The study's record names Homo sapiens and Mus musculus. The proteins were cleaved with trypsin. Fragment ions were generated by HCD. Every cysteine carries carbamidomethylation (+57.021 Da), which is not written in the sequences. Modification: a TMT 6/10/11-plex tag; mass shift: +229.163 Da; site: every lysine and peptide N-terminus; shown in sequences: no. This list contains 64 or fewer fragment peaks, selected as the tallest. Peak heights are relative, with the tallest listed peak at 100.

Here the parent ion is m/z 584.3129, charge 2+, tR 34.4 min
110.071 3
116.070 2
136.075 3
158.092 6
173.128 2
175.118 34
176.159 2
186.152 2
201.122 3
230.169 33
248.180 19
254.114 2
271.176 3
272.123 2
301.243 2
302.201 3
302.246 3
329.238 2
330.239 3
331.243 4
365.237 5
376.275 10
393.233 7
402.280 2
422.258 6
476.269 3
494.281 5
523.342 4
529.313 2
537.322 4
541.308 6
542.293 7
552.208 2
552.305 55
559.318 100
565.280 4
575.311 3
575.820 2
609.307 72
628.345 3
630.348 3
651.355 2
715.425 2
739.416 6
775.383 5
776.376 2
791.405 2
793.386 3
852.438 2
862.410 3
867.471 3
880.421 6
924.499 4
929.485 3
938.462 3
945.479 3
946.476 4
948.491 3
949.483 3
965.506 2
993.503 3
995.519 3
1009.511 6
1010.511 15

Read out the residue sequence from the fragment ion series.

Converting the precursor at m/z 584.3129 (2+) to neutral mass gives 1166.611 Da.

b series | from N-terminus | start H+ (1.007):
b1 393.233: +392.226 = Y with the terminal +229.16
b2 494.281: +101.048 = T
b3 609.307: +115.026 = D
b5 793.386: +184.079 = tentatively P + S, order unknown
b6 880.421: +87.035 = S
b7 993.503: +113.082 = L/I
Between the last b ion and the whole peptide (MH+ - H2O): 156.10 = R

These steps get as far as YTD<184.079>SLR, leaving the gaps open. Mass does not tell L from I, so L stands for either.

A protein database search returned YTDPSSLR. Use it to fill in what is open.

184.079: PS, 184.085 by calculation
Its calculated mass is 1166.613 Da, and the precursor gives 1166.611.

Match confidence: very high
Interpreted peaks: 136.075 immonium Y, 158.092 y1-NH3, 173.128 internal SL-CO, 175.118 y1, 201.122 internal SL, 230.169 intact tag, 254.114 internal PSS-H2O, 271.176 y2-NH3, 272.123 internal PSS, 365.237 a1, 393.233 b1, 476.269 b2-H2O, 494.281 b2, 541.308 y5-H2O, 542.293 y5-NH3, 559.318 y5, 575.311 precursor-H2O++, 609.307 b3, 793.386 b5, 862.410 b6-H2O, 880.421 b6, 965.506 a7, 993.503 b7